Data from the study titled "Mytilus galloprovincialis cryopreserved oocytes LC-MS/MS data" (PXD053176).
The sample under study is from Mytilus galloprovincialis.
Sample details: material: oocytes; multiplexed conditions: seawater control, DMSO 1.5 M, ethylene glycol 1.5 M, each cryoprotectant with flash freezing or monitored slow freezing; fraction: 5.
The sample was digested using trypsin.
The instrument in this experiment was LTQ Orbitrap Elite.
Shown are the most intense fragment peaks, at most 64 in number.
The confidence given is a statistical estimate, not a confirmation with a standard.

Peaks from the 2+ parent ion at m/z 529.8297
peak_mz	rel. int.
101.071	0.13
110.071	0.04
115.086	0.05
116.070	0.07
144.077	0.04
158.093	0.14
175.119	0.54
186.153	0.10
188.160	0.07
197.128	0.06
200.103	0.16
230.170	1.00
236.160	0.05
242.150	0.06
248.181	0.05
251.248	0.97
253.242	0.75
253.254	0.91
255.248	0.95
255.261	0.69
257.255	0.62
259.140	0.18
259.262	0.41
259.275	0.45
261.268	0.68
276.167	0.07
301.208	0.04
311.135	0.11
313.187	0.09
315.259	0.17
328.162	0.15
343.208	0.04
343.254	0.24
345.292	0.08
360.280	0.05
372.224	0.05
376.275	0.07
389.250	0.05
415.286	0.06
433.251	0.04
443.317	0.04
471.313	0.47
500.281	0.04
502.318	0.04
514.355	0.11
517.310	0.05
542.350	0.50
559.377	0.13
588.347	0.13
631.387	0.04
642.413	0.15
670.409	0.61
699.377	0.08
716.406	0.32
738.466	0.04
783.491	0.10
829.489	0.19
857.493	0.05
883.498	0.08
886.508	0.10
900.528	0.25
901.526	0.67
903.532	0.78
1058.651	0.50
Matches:
* [TMT6plex]-IQAQLTR (99%)
Modified residues: a TMT 6/10/11-plex tag on the N-terminus
Bond coverage: 6 of 6
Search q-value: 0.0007
Precursor neutral mass: 1057.645 Da
What each peak is:
- 175.119: y1
- 276.167: y2
- 389.250: y3
- 517.310: y4
- 588.347: y5
- 716.406: y6
- 343.254: b1
- 471.313: b2
- 542.350: b3
- 670.409: b4
- 783.491: b5
- 158.093: y1-17
- 259.140: y2-17
- 372.224: y3-17
- 500.281: y4-17
- 699.377: y6-17
- 315.259: a1
- 443.317: a2
- 514.355: a3
- 642.413: a4
- 1058.651: prec
- 313.187: int AQL
- 328.162: int QAQ
- 101.071: immonium Q
- 230.170: whole tag